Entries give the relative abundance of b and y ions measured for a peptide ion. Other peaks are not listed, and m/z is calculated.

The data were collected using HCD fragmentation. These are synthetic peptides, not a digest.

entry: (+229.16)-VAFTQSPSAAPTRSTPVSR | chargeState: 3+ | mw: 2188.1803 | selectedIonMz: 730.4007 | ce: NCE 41
175.119=999 "y(1)+"
262.151=160 "y(2)+"
329.239=929 "b(1)+"
361.219=30 "y(3)+"
400.276=939 "b(2)+"
401.730=30 "y(7)++"
458.272=350 "y(4)+"
500.780=130 "y(9)++"
536.299=80 "y(10)++"
547.344=739 "b(3)+"
559.320=120 "y(5)+"
571.817=80 "y(11)++"
615.333=30 "y(12)++"
646.352=280 "y(6)+"
648.392=509 "b(4)+"
663.860=220 "y(13)++"
707.376=150 "y(14)++"
771.405=110 "y(15)++"
772.425=40 "b(13)++"
776.450=470 "b(5)+"
802.453=30 "y(7)+"
821.929=120 "y(16)++"
863.482=400 "b(6)+"
866.465=80 "b(15)++"
895.463=140 "y(17)++"
930.982=270 "y(18)++"
964.526=20 "b(17)++"
1008.042=130 "b(18)++"
1047.567=40 "b(8)+"
1118.604=50 "b(9)+"
1189.641=40 "b(10)+"

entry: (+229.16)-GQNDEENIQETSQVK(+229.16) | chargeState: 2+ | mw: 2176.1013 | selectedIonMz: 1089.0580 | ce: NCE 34
376.276=929 "y(1)+"
415.250=310 "b(2)+"
475.344=340 "y(2)+"
529.293=200 "b(3)+"
603.403=200 "y(3)+"
644.320=999 "b(4)+"
690.435=360 "y(4)+"
773.363=310 "b(5)+"
791.482=280 "y(5)+"
902.405=310 "b(6)+"
920.525=490 "y(6)+"
1016.448=679 "b(7)+"
1048.584=480 "y(7)+"
1129.532=250 "b(8)+"
1161.668=240 "y(8)+"
1257.591=330 "b(9)+"
1386.633=200 "b(10)+"
1533.796=200 "y(11)+"

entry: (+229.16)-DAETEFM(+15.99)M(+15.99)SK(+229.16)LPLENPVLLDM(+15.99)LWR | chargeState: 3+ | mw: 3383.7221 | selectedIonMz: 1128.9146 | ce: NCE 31
175.119=272 "y(1)+"
345.197=363 "b(1)+"
416.234=91 "b(2)+"
545.277=272 "b(3)+"
621.318=545 "y(4)+"
736.345=91 "y(5)+"
775.367=272 "b(5)+"
830.902=363 "b(10)++"
849.429=91 "y(6)+"
887.444=999 "b(11)++"
922.436=182 "b(6)+"
962.513=91 "y(7)+"
992.512=182 "b(13)++"
1041.603=91 "y(15)++"
1057.034=182 "b(14)++"
1114.055=272 "b(15)++"
1158.634=363 "y(9)+"
1212.116=91 "b(17)++"
1272.677=182 "y(10)+"
1382.713=182 "b(20)++"
1401.719=91 "y(11)+"
1611.856=454 "y(13)+"

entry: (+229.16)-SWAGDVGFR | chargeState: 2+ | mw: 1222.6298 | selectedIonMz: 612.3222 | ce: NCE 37
175.119=300 "y(1)+"
317.202=200 "b(1)+"
322.187=20 "y(2)+"
379.209=50 "y(3)+"
478.277=999 "y(4)+"
503.282=110 "b(2)+"
574.319=90 "b(3)+"
593.304=20 "y(5)+"
631.340=60 "b(4)+"
650.326=50 "y(6)+"
721.363=80 "y(7)+"
746.367=789 "b(5)+"
845.435=70 "b(6)+"
902.457=200 "b(7)+"
907.442=100 "y(8)+"

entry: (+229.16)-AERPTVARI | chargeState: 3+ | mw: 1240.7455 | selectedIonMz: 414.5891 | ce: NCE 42
132.102=80 "y(1)+"
288.203=60 "y(2)+"
293.679=529 "b(3)++"
301.207=889 "b(1)+"
328.708=50 "y(6)++"
342.206=160 "b(4)++"
359.240=260 "y(3)+"
392.729=280 "b(5)++"
406.759=120 "y(7)++"
430.250=999 "b(2)+"
442.264=220 "b(6)++"
458.309=390 "y(4)+"
477.782=280 "b(7)++"
559.356=430 "y(5)+"
586.351=40 "b(3)+"
656.409=549 "y(6)+"
784.451=30 "b(5)+"
954.557=40 "b(7)+"

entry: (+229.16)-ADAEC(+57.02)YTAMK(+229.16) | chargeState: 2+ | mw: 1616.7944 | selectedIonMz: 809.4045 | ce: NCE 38
301.207=250 "b(1)+"
376.276=529 "y(1)+"
416.234=999 "b(2)+"
487.271=150 "b(3)+"
507.316=370 "y(2)+"
578.353=310 "y(3)+"
616.314=360 "b(4)+"
679.401=290 "y(4)+"
776.345=360 "b(5)+"
842.464=140 "y(5)+"
939.408=210 "b(6)+"
1002.495=170 "y(6)+"
1040.456=250 "b(7)+"
1111.493=260 "b(8)+"
1202.575=220 "y(8)+"

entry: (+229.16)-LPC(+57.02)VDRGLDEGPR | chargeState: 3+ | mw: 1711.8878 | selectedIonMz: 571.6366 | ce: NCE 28
175.119=40 "y(1)+"
329.193=290 "y(3)+"
343.254=140 "b(1)+"
450.238=240 "y(8)++"
458.236=529 "y(4)+"
485.771=80 "b(6)++"
557.286=30 "y(10)++"
570.823=30 "b(8)++"
573.263=30 "y(5)+"
600.338=40 "b(3)+"
628.337=999 "b(9)++"
685.828=130 "y(12)++"
686.347=80 "y(6)+"
692.858=260 "b(10)++"
699.406=20 "b(4)+"
721.369=90 "b(11)++"
743.368=50 "y(7)+"
769.895=30 "b(12)++"
814.433=60 "b(5)+"

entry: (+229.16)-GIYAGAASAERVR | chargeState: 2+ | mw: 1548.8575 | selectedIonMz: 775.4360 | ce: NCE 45
175.119=360 "y(1)+"
274.187=220 "y(2)+"
287.192=999 "b(1)+"
400.276=519 "b(2)+"
430.288=90 "y(3)+"
563.339=280 "b(3)+"
630.368=10 "y(5)+"
632.344=20 "y(12)++"
634.376=140 "b(4)+"
638.846=40 "b(11)++"
691.398=220 "b(5)+"
717.400=10 "y(6)+"
762.435=180 "b(6)+"
788.437=10 "y(7)+"
833.472=80 "b(7)+"
916.496=20 "y(9)+"
920.504=50 "b(8)+"
987.533=20 "y(10)+"
991.541=20 "b(9)+"
1120.584=30 "b(10)+"
1150.596=10 "y(11)+"

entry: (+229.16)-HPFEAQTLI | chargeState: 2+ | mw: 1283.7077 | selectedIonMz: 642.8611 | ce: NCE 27
245.186=146 "y(2)+"
346.234=42 "y(3)+"
367.229=187 "b(1)+"
370.700=83 "b(4)++"
406.219=104 "b(5)++"
470.248=583 "b(6)++"
474.292=21 "y(4)+"
520.772=999 "b(7)++"
577.314=125 "b(8)++"
611.350=83 "b(3)+"
740.393=125 "b(4)+"
811.430=166 "b(5)+"
918.493=21 "y(8)+"
939.489=166 "b(6)+"
1040.536=125 "b(7)+"

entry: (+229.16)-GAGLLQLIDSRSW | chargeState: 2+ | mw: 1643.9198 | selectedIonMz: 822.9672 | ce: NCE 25
205.097=20 "y(1)+"
287.192=30 "b(1)+"
292.129=40 "y(2)+"
358.229=70 "b(2)+"
415.250=30 "b(3)+"
528.334=80 "b(4)+"
535.262=999 "y(4)+"
641.418=90 "b(5)+"
650.289=50 "y(5)+"
677.406=160 "b(11)++"
720.922=90 "b(12)++"
763.373=30 "y(6)+"
769.477=100 "b(6)+"
876.457=20 "y(7)+"
882.561=70 "b(7)+"
995.645=60 "b(8)+"
1110.672=420 "b(9)+"

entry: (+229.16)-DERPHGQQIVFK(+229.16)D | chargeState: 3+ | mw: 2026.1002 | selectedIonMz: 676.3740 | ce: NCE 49
134.045=20 "y(1)+"
315.674=60 "b(3)++"
345.197=999 "b(1)+"
432.730=100 "b(5)++"
461.241=290 "b(6)++"
474.240=410 "b(2)+"
491.303=260 "y(2)+"
525.270=509 "b(7)++"
589.299=719 "b(8)++"
630.341=120 "b(3)+"
638.371=300 "y(3)+"
645.841=100 "b(9)++"
695.375=30 "b(10)++"
727.394=30 "b(4)+"
737.440=180 "y(4)+"
864.453=30 "b(5)+"
921.474=40 "b(6)+"
1049.533=50 "b(7)+"
1177.591=50 "b(8)+"

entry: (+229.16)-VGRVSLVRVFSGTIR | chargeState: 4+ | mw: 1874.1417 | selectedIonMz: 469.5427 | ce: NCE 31
175.119=813 "y(1)+"
271.684=441 "b(3)++"
288.203=70 "y(2)+"
329.239=116 "b(1)+"
364.734=46 "b(5)++"
366.243=372 "b(8)+++"
386.260=46 "b(2)+"
389.251=70 "y(3)+"
421.276=256 "b(6)++"
446.272=349 "y(4)+"
448.289=70 "b(10)+++"
470.811=209 "b(7)++"
477.300=70 "b(11)+++"
496.307=139 "b(12)+++"
516.311=116 "y(14)+++"
517.809=349 "y(9)++"
529.989=813 "b(13)+++"
533.304=581 "y(5)+"
567.684=558 "b(14)+++"
574.351=999 "y(10)++"
617.867=743 "y(11)++"
667.401=418 "y(12)++"
680.373=279 "y(6)+"
779.441=116 "y(7)+"
794.480=163 "b(13)++"